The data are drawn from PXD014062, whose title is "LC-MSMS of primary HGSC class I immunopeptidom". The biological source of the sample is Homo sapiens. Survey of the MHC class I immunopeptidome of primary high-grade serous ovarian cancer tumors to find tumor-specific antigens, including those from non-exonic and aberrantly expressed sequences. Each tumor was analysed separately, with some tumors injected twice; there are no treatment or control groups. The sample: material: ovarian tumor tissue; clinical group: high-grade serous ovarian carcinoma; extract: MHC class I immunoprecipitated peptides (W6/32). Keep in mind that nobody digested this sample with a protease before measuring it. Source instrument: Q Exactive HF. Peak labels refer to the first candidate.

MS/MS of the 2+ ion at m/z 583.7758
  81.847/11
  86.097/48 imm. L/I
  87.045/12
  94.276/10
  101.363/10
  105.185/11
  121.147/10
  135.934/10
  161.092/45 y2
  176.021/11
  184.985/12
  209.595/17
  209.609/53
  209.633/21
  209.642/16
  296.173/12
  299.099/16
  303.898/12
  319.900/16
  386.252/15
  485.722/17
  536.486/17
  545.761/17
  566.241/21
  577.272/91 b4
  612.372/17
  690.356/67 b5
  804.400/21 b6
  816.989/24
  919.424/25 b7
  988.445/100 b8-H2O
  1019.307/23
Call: REYQLNDSAA (prob. 0.99)
Modified residues: none | Calculated monoisotopic mass: 1165.5364 Da | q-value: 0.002 | Neutral mass: 1165.537 Da